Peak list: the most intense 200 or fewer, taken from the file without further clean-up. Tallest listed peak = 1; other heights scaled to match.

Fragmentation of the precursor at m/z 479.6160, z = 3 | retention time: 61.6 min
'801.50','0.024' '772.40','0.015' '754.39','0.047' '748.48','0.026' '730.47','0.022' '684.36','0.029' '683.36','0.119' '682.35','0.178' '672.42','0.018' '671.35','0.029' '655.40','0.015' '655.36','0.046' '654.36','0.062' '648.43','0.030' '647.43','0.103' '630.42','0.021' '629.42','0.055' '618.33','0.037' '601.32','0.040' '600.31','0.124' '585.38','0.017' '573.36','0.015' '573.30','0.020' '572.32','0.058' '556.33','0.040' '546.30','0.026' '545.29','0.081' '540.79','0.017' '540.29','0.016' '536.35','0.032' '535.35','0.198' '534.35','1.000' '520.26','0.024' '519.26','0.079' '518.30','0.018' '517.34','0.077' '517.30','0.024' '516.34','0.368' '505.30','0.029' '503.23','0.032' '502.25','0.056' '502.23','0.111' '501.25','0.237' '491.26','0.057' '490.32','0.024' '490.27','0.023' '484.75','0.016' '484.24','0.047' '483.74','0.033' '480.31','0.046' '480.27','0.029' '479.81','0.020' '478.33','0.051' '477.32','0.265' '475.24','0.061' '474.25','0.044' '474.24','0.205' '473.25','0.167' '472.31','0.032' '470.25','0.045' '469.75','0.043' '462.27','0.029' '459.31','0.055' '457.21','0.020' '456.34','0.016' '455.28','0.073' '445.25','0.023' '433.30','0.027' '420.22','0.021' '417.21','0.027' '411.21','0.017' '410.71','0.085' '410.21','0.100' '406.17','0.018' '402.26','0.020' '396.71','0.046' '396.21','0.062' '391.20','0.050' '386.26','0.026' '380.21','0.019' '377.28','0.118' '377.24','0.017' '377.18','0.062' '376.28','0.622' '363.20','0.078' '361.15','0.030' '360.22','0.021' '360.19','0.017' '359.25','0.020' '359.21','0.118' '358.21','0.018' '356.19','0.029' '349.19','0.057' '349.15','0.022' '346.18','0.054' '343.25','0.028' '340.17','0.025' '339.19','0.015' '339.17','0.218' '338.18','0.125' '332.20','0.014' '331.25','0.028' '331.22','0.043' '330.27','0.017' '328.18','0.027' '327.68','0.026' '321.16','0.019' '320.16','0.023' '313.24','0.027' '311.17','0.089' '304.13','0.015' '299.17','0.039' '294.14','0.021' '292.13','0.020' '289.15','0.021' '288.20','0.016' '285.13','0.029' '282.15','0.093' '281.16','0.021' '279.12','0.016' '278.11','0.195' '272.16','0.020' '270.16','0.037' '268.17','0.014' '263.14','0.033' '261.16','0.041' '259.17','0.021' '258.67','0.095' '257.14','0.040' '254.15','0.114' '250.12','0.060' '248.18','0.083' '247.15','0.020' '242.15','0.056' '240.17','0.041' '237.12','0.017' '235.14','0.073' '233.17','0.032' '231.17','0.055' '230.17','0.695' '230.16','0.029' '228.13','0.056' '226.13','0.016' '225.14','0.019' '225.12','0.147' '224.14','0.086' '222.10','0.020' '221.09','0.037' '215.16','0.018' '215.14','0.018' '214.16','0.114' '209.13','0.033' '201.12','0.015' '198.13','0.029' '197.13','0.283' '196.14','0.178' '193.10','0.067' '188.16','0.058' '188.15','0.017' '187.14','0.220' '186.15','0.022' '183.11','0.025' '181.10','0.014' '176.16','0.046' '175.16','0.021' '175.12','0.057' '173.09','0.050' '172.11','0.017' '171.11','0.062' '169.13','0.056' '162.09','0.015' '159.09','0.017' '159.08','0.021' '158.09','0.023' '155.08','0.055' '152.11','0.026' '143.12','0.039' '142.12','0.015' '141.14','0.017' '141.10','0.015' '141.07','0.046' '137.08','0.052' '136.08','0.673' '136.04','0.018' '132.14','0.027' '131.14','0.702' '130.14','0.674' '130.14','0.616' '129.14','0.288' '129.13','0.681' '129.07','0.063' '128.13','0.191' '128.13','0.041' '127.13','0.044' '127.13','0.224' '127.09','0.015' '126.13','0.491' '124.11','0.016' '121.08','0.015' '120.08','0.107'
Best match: QLGGYVATIGTK(tmt)
Assignment confidence: very strong
Modified residues: a TMT 6/10/11-plex tag on K12
Elemental formula: C62[13C]4H110N15[15N]O19
Calculated monoisotopic mass: 1435.8238 Da
Explained intensity: 73%
Bonds covered: 10 of 11
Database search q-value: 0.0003
Source protein: Regucalcin (Rgn, Q64374)
Species: Mus musculus
Precursor neutral mass: 1435.826 Da
Order not shown by the fragments: Q1-L2
Ions assigned:
- y3, 534.35
- reporter ion, 131.14
- intact tag, 230.17
- reporter ion, 129.13
- reporter ion, 130.14
- imm. Y, 136.08
- y1, 376.28
- reporter ion, 130.14
- reporter ion, 126.13
- y3-H2O, 516.34
- reporter ion, 129.14
- int(TI-H2O), 197.13
- y2, 477.32
- b5-H2O, 501.25
- reporter ion, 127.13
- int(TI-CO), 187.14
- b4-NH3, 339.17
- y3 M+1, 535.35
- int(GGY), 278.11
- reporter ion, 128.13
- b2-NH3, 225.12
- b4-H2O, 338.18
- b6-H2O, 600.31
- y1 M+1, 377.28
- int(VAT-H2O), 254.15
- a2, 214.16
- b5-NH3, 502.23
- y4, 647.43
- y3-H2O(2+), 258.67
- b3-NH3, 282.15
- b2-H2O, 224.14
- b5, 519.26
- y3-H2O M+1, 517.34
- int(YV-CO), 235.14
- int(GY-CO), 193.10
- int(GGYV), 377.18
- int(LG), 171.11
- a5, 491.26
- b2, 242.15
- int(LGG), 228.13
- b5-H2O M+1, 502.25
- intact tag M+1, 231.17
- y4-H2O, 629.42
- int(AT-H2O), 155.08
- y2-H2O, 459.31
- imm. Y M+1, 137.08
- y2 M+1, 478.33
- int(AT), 173.09
- int(LGGY), 391.20
- int(GT-H2O), 141.07
- reporter ion, 127.13
- reporter ion, 128.13
- b6-H2O M+1, 601.32
- int(LG-CO), 143.12
- b3, 299.17
- int(GY), 221.09
- b6, 618.33
- int(YV), 263.14
- y3 M+2, 536.35
- b5-NH3 M+1, 503.23
- y4 M+1, 648.43
- b7-H2O, 671.35
- b4, 356.19
- int(TI-H2O) M+1, 198.13
- y2-H2O(2+), 230.16
- reporter ion M+1, 132.14
- y5, 748.48
- b4-NH3 M+1, 340.17
- b5 M+1, 520.26
- y6-H2O, 801.50
- int(GYV), 320.16
- y5-H2O, 730.47
- int(GT), 159.08
- b3-H2O, 281.16
- y4-H2O M+1, 630.42
- y3-H2O(2+) M+1, 259.17
- y1-NH3, 359.25
- int(VAT), 272.16
- b2-H2O M+1, 225.14
- int(TI), 215.14
- a2 M+1, 215.16
- int(TI-CO) M+1, 188.15
- b2-NH3 M+1, 226.13
- int(GGY) M+1, 279.12
- b4-H2O M+1, 339.19
- b8-H2O, 772.40

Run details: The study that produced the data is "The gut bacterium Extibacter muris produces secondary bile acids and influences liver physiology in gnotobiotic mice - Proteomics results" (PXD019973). Source species: Mus musculus. The sample: material: liver. Proteolytic enzyme: trypsin. Run on Q Exactive HF.